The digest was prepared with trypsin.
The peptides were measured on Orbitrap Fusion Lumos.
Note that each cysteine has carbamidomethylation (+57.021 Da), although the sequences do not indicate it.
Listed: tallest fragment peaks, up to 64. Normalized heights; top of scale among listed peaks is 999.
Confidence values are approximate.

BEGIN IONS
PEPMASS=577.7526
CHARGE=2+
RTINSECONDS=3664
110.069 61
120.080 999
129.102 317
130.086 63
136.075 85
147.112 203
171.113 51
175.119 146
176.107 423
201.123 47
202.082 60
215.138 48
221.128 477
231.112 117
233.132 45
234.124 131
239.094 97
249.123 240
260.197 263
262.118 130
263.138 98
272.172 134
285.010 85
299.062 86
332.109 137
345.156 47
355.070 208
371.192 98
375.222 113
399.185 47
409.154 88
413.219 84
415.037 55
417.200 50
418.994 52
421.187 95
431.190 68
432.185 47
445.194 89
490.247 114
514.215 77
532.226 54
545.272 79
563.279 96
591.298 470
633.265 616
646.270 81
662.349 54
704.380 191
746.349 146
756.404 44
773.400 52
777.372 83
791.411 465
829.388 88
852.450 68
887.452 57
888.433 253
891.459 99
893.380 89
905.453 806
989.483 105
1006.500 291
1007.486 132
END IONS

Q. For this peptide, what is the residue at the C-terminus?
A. Arginine, R.

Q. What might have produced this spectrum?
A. FNM[Oxidation]IPDMDR
Assignment confidence: 0.99

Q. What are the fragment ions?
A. 120.08 -> immonium F, 175.12 -> y(1), 234.12 -> a(2), 262.12 -> b(2), 345.16 -> b(3)-64, 409.15 -> b(3), 421.19 -> y(3), 633.27 -> y(5), 746.35 -> y(6), 829.39 -> y(7)-64, 893.38 -> y(7)
Likely co-fragmented peptide: FTNSLTDDIK, charge 2, m/z 577.29; its peaks: 147.11 -> y(1), 249.12 -> b(2), 260.20 -> y(2), 375.22 -> y(3), 490.25 -> y(4), 563.28 -> b(5), 591.30 -> y(5), 704.38 -> y(6), 791.41 -> y(7), 905.45 -> y(8), 1006.50 -> y(9)